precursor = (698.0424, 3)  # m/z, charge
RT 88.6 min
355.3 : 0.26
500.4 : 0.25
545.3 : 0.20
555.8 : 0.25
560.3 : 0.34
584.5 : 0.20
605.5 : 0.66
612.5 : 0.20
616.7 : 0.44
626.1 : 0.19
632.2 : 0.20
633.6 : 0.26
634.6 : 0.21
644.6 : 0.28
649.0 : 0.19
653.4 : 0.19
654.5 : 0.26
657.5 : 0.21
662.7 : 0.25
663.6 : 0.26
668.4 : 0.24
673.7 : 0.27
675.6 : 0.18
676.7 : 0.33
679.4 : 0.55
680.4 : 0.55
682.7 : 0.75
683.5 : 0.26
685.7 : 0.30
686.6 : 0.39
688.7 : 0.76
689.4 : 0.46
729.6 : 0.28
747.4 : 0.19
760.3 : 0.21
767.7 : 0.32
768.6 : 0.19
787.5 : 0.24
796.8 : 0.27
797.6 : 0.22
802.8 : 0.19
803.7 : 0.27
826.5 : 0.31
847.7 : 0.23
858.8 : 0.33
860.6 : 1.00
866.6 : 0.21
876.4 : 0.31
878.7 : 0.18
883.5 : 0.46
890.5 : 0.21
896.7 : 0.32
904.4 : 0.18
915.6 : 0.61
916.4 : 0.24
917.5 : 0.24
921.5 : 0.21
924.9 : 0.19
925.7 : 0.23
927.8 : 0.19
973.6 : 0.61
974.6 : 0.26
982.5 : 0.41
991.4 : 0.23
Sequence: K(+57.02)GTTLPIDVHLMIENPEK, 0.35; (+57.02)-KGTTLPIDVHLMIENPEK, 0.25
Labelled peaks, taking the likeliest candidate: 560.3 = b_10++, 605.5 = y_10++, 616.7 = y_5 or b_11++, 682.7 = b_12++, 729.6 = y_6, 803.7 = b_14++, 860.6 = y_7 or b_15++, 883.5 = b_8, 925.7 = y_16++, 973.6 = y_8, 974.6 = y_8 13C, 982.5 = b_9

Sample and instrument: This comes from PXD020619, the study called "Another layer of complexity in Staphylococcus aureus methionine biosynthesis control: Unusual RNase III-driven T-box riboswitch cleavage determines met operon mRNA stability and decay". Taxonomy: Staphylococcus aureus subsp. aureus str. Newman. Conditions of this sample: strain: Newman; material: cells; medium: chemically defined medium without methionine; treatment: methionine addition after methionine deprivation; dose: 10 mM methionine; time: 240 min after methionine addition; method: Orbitrap Elite, label-free. The digestion used trypsin. The fragmentation method was CID. Low-resolution MS/MS; allow 0.5 m/z on fragment masses.